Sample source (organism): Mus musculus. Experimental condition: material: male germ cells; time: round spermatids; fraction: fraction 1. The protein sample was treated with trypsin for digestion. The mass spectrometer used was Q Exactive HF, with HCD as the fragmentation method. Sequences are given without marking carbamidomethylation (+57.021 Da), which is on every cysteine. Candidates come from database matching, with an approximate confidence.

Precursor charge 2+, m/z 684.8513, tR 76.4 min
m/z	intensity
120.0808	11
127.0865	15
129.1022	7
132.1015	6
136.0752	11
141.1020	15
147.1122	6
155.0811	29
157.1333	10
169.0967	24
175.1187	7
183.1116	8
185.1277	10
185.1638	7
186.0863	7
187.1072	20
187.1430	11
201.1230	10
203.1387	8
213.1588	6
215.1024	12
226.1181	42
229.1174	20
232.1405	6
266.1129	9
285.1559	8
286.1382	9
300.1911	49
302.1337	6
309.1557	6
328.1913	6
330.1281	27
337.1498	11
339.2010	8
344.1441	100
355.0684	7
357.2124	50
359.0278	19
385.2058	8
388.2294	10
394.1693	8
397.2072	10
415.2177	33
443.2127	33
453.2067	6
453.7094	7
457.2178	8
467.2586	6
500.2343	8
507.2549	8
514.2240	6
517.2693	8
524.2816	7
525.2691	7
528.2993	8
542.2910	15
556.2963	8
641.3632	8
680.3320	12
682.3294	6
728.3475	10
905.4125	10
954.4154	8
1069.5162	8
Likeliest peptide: LDDVLGDVGQGPAL
Certainty: 99%
Not ruled out: n/a
Mods: none | Elemental formula: C59H97N15O22 | Monoisotopic mass: 1367.6933 Da | Mass error: -3.8 ppm | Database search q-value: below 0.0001 | From protein: O-phosphoseryl-tRNA(Sec) selenium transferase (Sepsecs, Q6P6M7) | Position in protein: 491-504 | Organism: Mus musculus | Order not fixed by the main ion series: L1-D2, G6-D7, G9-Q10
Marked peaks:
mz,ion
344.1441,b3
357.2124,y4
300.1911,y3
226.1181,GPA internal
415.2177,a4
443.2127,b4
330.1281,DDV internal
229.1174,b2
542.2910,y6
201.1230,a2
185.1277,y2-18
728.3475,b7
286.1382,LGD internal
203.1387,y2
641.3632,y7
339.2010,y4-18
556.2963,b5
385.2058,DVLG internal
528.2993,a5
285.1559,VGQ internal
1069.5162,b11
525.2691,y6-17
132.1015,y1